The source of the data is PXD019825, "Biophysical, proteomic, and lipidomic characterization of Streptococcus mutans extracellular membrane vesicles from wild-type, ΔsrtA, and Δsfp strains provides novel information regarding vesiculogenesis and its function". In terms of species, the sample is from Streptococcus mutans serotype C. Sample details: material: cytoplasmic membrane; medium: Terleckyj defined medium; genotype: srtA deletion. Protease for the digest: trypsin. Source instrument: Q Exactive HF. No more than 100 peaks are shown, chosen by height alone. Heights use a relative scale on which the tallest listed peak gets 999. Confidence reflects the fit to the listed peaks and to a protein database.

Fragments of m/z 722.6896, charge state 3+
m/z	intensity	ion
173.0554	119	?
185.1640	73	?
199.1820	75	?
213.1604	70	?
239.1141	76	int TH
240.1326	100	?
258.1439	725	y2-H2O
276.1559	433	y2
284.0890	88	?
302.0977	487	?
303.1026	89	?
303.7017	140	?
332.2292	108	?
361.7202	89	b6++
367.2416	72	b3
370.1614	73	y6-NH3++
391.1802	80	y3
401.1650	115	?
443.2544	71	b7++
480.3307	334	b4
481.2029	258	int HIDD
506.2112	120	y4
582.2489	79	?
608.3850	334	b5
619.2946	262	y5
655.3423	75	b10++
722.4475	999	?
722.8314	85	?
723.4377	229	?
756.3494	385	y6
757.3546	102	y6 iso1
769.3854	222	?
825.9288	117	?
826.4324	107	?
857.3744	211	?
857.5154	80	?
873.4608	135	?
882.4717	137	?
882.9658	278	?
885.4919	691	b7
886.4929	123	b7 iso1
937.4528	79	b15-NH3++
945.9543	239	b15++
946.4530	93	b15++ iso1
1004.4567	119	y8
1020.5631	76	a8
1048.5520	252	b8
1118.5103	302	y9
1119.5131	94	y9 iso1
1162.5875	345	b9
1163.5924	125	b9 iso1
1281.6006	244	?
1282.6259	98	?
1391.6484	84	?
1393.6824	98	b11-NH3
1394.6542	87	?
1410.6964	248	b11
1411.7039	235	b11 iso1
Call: RPLIQNYYNFTHIDDEK, probability 99%
Molecular formula: C98H144N26O30; Monoisotopic mass: 2165.0542 Da; Mass error: -3.3 ppm; Backbone bonds with an ion: 13 of 16; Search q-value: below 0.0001; Observed mass: 2165.047 Da; Stretches of unproven order: R1-L3, E16-K17